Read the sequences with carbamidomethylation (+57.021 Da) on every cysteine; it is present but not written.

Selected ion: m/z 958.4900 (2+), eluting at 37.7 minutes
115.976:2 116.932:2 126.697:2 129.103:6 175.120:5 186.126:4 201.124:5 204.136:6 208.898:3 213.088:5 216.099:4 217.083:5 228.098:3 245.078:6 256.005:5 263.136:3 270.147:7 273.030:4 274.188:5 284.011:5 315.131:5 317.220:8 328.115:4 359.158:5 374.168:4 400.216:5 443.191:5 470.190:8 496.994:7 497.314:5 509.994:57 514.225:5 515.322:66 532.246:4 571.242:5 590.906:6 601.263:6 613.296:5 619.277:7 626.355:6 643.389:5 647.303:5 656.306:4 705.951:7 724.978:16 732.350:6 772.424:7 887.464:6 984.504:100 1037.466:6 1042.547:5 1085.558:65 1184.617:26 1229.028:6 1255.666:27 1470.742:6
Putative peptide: LSSASSQAVTPDEQPTLGK (99%)
Mods: none; Elemental formula: C80H134N22O32; Precursor mass error: +6.3 ppm; Cleavages seen: 12 of 18; Protein: Ermin (ERMN, Q8TAM6); Residues: 228-246
Annotation: 129.103 = y1-H2O | 186.126 = y2-H2O | 201.124 = b2 | 204.136 = y2 | 213.088 = int. PD | 216.099 = int. SQ | 217.083 = int. DE-CO | 245.078 = int. DE | 270.147 = b3-H2O | 317.220 = y3 | 374.168 = int. ASSQ | 470.190 = int. PDEQ | 497.314 = y5-H2O | 515.322 = y5 | 626.355 = y6-NH3 | 643.389 = y6 | 732.350 = b8 | 772.424 = y7 | 887.464 = y8 | 984.504 = y9 | 1085.558 = y10 | 1184.617 = y11 | 1255.666 = y12 | 1470.742 = y14

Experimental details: Sample origin: Homo sapiens. Peptides were fragmented with HCD.